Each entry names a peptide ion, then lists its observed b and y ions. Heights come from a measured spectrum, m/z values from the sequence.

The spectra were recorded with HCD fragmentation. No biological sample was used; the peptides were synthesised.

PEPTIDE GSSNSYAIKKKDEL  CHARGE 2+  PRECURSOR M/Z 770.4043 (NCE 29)
1. 145.0608 ... 9 <b2>
2. 346.1357 ... 8 <b4>
3. 376.1714 ... 6 <y3>
4. 433.1678 ... 17 <b5>
5. 504.2664 ... 39 <y4>
6. 554.3240 ... 8 <y9++>
7. 582.8222 ... 46 <b11++>
8. 597.8401 ... 8 <y10++>
9. 632.3614 ... 50 <y5>
10. 640.3357 ... 59 <b12++>
11. 654.8615 ... 30 <y11++>
12. 667.2682 ... 11 <b7>
13. 698.3776 ... 44 <y12++>
14. 704.8570 ... 100 <b13++>
15. 741.8936 ... 15 <y13++>
16. 760.4564 ... 64 <y6>
17. 780.3522 ... 14 <b8>
18. 873.5404 ... 32 <y7>
19. 944.5775 ... 48 <y8>
20. 1036.5422 ... 20 <b10>
21. 1107.6409 ... 32 <y9>
22. 1164.6372 ... 9 <b11>
23. 1194.6729 ... 23 <y10>
24. 1279.6641 ... 8 <b12>
25. 1308.7158 ... 6 <y11>

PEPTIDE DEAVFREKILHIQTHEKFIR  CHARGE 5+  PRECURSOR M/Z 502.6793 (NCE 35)
1. 175.1190 ... 35 <y1>
2. 218.1394 ... 2 <y3++>
3. 245.0768 ... 100 <b2>
4. 282.1868 ... 10 <y4++>
5. 288.2030 ... 16 <y2>
6. 316.1139 ... 16 <b3>
7. 346.7081 ... 11 <y5++>
8. 391.2242 ... 6 <y9+++>
9. 415.2376 ... 19 <y6++>
10. 435.2714 ... 59 <y3>
11. 436.9106 ... 58 <y10+++>
12. 465.7614 ... 14 <y7++>
13. 474.6053 ... 23 <y11+++>
14. 512.2999 ... 21 <y12+++>
15. 529.7907 ... 21 <y8++>
16. 554.9982 ... 3 <y13+++>
17. 563.3664 ... 41 <y4>
18. 586.3328 ... 59 <y9++>
19. 598.0125 ... 2 <y14+++>
20. 601.3324 ... 2 <b10++>
21. 650.0461 ... 2 <y15+++>
22. 654.8622 ... 47 <y10++>
23. 669.8619 ... 4 <b11++>
24. 692.4090 ... 22 <y5>
25. 699.0690 ... 19 <y16+++>
26. 711.4042 ... 17 <y11++>
27. 732.0918 ... 5 <y17+++>
28. 767.9463 ... 4 <y12++>
29. 829.4679 ... 7 <y6>
30. 930.5156 ... 7 <y7>
31. 1058.5741 ... 7 <y8>

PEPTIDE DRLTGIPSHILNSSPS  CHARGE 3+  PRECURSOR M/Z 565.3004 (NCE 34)
1. 106.0499 ... 18 <y1>
2. 203.1026 ... 100 <y2>
3. 290.1347 ... 3 <y3>
4. 486.2671 ... 7 <b4>
5. 489.2618 ... 58 <b9++>
6. 543.2885 ... 7 <b5>
7. 545.8038 ... 32 <b10++>
8. 602.3458 ... 15 <b11++>
9. 656.3726 ... 21 <b6>
10. 659.3673 ... 19 <b12++>
11. 702.8834 ... 8 <b13++>
12. 746.3994 ... 4 <b14++>
13. 840.4574 ... 9 <b8>
14. 977.5163 ... 6 <b9>
15. 1090.6003 ... 2 <b10>

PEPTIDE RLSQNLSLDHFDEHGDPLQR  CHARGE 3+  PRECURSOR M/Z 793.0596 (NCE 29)
1. 175.1190 ... 13 <y1>
2. 411.7145 ... 7 <y7++>
3. 513.3143 ... 100 <y4>
4. 533.7493 ... 4 <y9++>
5. 582.8096 ... 18 <b10++>
6. 599.3260 ... 4 <b5>
7. 607.2834 ... 11 <y10++>
8. 656.3439 ... 6 <b11++>
9. 675.8129 ... 24 <y11++>
10. 685.3628 ... 17 <y6>
11. 713.8573 ... 22 <b12++>
12. 733.3264 ... 6 <y12++>
13. 778.3786 ... 15 <b13++>
14. 799.4421 ... 4 <b7>
15. 822.4217 ... 13 <y7>
16. 846.9081 ... 6 <b14++>
17. 912.5261 ... 4 <b8>
18. 932.9323 ... 55 <b16++>
19. 951.4643 ... 13 <y8>
20. 1027.5531 ... 40 <b9>
21. 1066.4912 ... 19 <y9>
22. 1164.6119 ... 6 <b10>
23. 1213.5596 ... 9 <y10>
24. 1426.7074 ... 4 <b12>

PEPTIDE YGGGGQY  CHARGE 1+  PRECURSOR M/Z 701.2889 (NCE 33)
1. 182.0812 ... 48 <y1>
2. 221.0921 ... 78 <b2>
3. 278.1135 ... 100 <b3>
4. 310.1397 ... 85 <y2>
5. 335.1350 ... 85 <b4>
6. 367.1612 ... 44 <y3>
7. 392.1565 ... 74 <b5>
8. 481.2041 ... 52 <y5>
9. 520.2150 ... 52 <b6>

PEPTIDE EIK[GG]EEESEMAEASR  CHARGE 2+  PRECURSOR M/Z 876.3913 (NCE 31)
1. 175.1190 ... 10 <y1>
2. 262.1510 ... 17 <y2>
3. 333.1881 ... 30 <y3>
4. 462.2307 ... 26 <y4>
5. 485.2718 ... 35 <b3>
6. 533.2678 ... 39 <y5>
7. 614.3144 ... 6 <b4>
8. 664.3083 ... 38 <y6>
9. 755.3279 ... 69 <y12++>
10. 793.3509 ... 27 <y7>
11. 811.8699 ... 5 <y13++>
12. 880.3829 ... 65 <y8>
13. 1009.4255 ... 60 <y9>
14. 1138.4681 ... 99 <y10>
15. 1267.5107 ... 100 <y11>
16. 1509.6486 ... 13 <y12>

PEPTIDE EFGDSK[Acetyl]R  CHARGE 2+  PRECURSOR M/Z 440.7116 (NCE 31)
1. 175.1190 ... 16 <y1>
2. 274.1454 ... 3 <y4++>
3. 277.1183 ... 2 <b2>
4. 302.6561 ... 1 <y5++>
5. 345.2245 ... 12 <y2>
6. 376.1903 ... 3 <y6++>
7. 432.2565 ... 63 <y3>
8. 547.2834 ... 19 <y4>
9. 604.3049 ... 100 <y5>
10. 751.3734 ... 5 <y6>

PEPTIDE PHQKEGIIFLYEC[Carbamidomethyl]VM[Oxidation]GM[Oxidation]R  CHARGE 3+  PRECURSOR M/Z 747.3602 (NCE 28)
1. 175.1190 ... 18 <y1>
2. 235.1190 ... 37 <b2>
3. 363.1775 ... 8 <b3>
4. 379.1758 ... 40 <y3>
5. 393.1588 ... 5 <y6++>
6. 395.7140 ... 17 <b7++>
7. 452.2560 ... 17 <b8++>
8. 457.6801 ... 6 <y7++>
9. 525.7902 ... 78 <b9++>
10. 526.2112 ... 32 <y4>
11. 539.2117 ... 15 <y8++>
12. 582.3322 ... 51 <b10++>
13. 595.7538 ... 6 <y9++>
14. 620.3151 ... 5 <b5>
15. 625.2796 ... 31 <y5>
16. 663.8639 ... 25 <b11++>
17. 677.3365 ... 8 <b6>
18. 728.3852 ... 17 <b12++>
19. 785.3103 ... 77 <y6>
20. 790.4206 ... 31 <b7>
21. 808.4005 ... 8 <b13++>
22. 857.9347 ... 11 <b14++>
23. 903.5047 ... 31 <b8>
24. 914.3528 ... 77 <y7>
25. 931.4524 ... 18 <b15++>
26. 1003.4808 ... 6 <y16++>
27. 1050.5731 ... 35 <b9>
28. 1077.4163 ... 100 <y8>
29. 1163.6571 ... 22 <b10>
30. 1190.5002 ... 25 <y9>
31. 1337.5687 ... 18 <y10>

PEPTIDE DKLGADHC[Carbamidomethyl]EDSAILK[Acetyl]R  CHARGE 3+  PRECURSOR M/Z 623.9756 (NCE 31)
1. 175.1190 ... 8 <y1>
2. 244.1292 ... 19 <b2>
3. 286.2000 ... 2 <y4++>
4. 345.2245 ... 8 <y2>
5. 357.2133 ... 13 <b3>
6. 369.1825 ... 2 <b7++>
7. 449.1978 ... 2 <b8++>
8. 458.3085 ... 24 <y3>
9. 485.2718 ... 2 <b5>
10. 513.7191 ... 4 <b9++>
11. 567.2846 ... 2 <y9++>
12. 571.2325 ... 7 <b10++>
13. 571.3926 ... 21 <y4>
14. 600.2988 ... 3 <b6>
15. 614.7486 ... 4 <b11++>
16. 635.8141 ... 28 <y10++>
17. 642.4297 ... 15 <y5>
18. 650.2672 ... 7 <b12++>
19. 693.3275 ... 11 <y11++>
20. 706.8091 ... 1 <b13++>
21. 728.8461 ... 8 <y12++>
22. 729.4617 ... 25 <y6>
23. 737.3577 ... 5 <b7>
24. 757.3568 ... 89 <y13++>
25. 813.8989 ... 100 <y14++>
26. 844.4887 ... 23 <y7>
27. 973.5313 ... 20 <y8>
28. 1133.5619 ... 23 <y9>
29. 1270.6208 ... 2 <y10>
30. 1299.5270 ... 3 <b12>

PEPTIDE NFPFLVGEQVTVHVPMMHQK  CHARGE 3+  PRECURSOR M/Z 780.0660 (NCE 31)
1. 147.1128 ... 2 <y1>
2. 262.1186 ... 17 <b2>
3. 275.1714 ... 8 <y2>
4. 359.1714 ... 11 <b3>
5. 412.2303 ... 15 <y3>
6. 504.2493 ... 4 <y8++>
7. 506.2398 ... 2 <b4>
8. 543.2708 ... 7 <y4>
9. 553.7835 ... 2 <y9++>
10. 619.3239 ... 3 <b5>
11. 653.8416 ... 6 <y11++>
12. 674.3113 ... 3 <y5>
13. 717.8708 ... 4 <y12++>
14. 718.3923 ... 4 <b6>
15. 771.3640 ... 100 <y6>
16. 782.3922 ... 3 <y13++>
17. 810.9029 ... 43 <y14++>
18. 860.4371 ... 35 <y15++>
19. 870.4324 ... 23 <y7>
20. 916.9791 ... 31 <y16++>
21. 990.5133 ... 13 <y17++>
22. 1007.4913 ... 29 <y8>
23. 1039.0397 ... 31 <y18++>
24. 1106.5598 ... 8 <y9>
25. 1207.6074 ... 22 <y10>
26. 1306.6759 ... 16 <y11>
27. 1434.7345 ... 2 <y12>
28. 1563.7770 ... 1 <y13>
29. 1620.7985 ... 7 <y14>
30. 1719.8669 ... 2 <y15>

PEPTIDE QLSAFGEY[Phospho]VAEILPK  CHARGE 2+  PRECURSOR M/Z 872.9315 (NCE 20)
1. 242.1499 ... 34 <b2>
2. 244.1656 ... 52 <y2>
3. 357.2496 ... 50 <y3>
4. 470.3337 ... 9 <y4>
5. 547.2875 ... 22 <b5>
6. 670.4134 ... 7 <y6>
7. 673.3256 ... 38 <y11++>
8. 752.3602 ... 27 <y13++>
9. 1012.5115 ... 23 <y8>
10. 1141.5541 ... 12 <y9>
11. 1198.5756 ... 100 <y10>
12. 1345.6439 ... 29 <y11>
13. 1388.6134 ... 8 <b12>
14. 1501.6974 ... 8 <b13>
15. 1503.7131 ... 24 <y13>

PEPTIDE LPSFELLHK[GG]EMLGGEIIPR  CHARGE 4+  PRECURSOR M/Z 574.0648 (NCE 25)
1. 175.1190 ... 5 <y1>
2. 193.1315 ... 4 <y3++>
3. 211.1441 ... 24 <b2>
4. 249.6736 ... 11 <y4++>
5. 272.1717 ... 67 <y2>
6. 298.1761 ... 2 <b3>
7. 342.7056 ... 4 <y6++>
8. 371.2163 ... 3 <y7++>
9. 385.2558 ... 78 <y3>
10. 427.7584 ... 6 <y8++>
11. 480.5832 ... 4 <b11+++>
12. 493.2786 ... 3 <y9++>
13. 498.3398 ... 74 <y4>
14. 518.2779 ... 11 <b12+++>
15. 536.2960 ... 3 <y13+++>
16. 537.2851 ... 8 <b13+++>
17. 556.2922 ... 9 <b14+++>
18. 557.7999 ... 3 <y10++>
19. 599.3065 ... 34 <b15+++>
20. 617.0049 ... 6 <y15+++>
21. 627.3824 ... 16 <y5>
22. 637.0011 ... 3 <b16+++>
23. 654.8510 ... 5 <b10++>
24. 666.0276 ... 8 <y16+++>
25. 678.8688 ... 9 <y11++>
26. 684.4039 ... 26 <y6>
27. 687.3712 ... 10 <b6>
28. 695.0383 ... 42 <y17+++>
29. 720.3712 ... 41 <b11++>
30. 727.3893 ... 100 <y18+++>
31. 741.4254 ... 67 <y7>
32. 747.3983 ... 18 <y12++>
33. 776.9133 ... 18 <b12++>
34. 800.4553 ... 4 <b7>
35. 803.9403 ... 7 <y13++>
36. 805.4240 ... 13 <b13++>
37. 833.9347 ... 12 <b14++>
38. 854.5094 ... 11 <y8>
39. 860.4824 ... 5 <y14++>
40. 898.4560 ... 50 <b15++>
41. 925.0037 ... 5 <y15++>
42. 937.5142 ... 4 <b8>
43. 954.9980 ... 18 <b16++>
44. 985.5499 ... 5 <y9>

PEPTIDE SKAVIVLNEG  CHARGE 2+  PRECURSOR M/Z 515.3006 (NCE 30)
1. 205.0819 ... 21 <y2>
2. 216.1343 ... 25 <b2>
3. 287.1714 ... 10 <b3>
4. 299.6998 ... 4 <b6++>
5. 319.1248 ... 44 <y3>
6. 356.2418 ... 5 <b7++>
7. 386.2398 ... 50 <b4>
8. 413.2633 ... 3 <b8++>
9. 432.2089 ... 24 <y4>
10. 477.7846 ... 8 <b9++>
11. 499.3239 ... 75 <b5>
12. 531.2773 ... 12 <y5>
13. 598.3923 ... 100 <b6>
14. 644.3614 ... 6 <y6>
15. 711.4763 ... 47 <b7>
16. 825.5193 ... 29 <b8>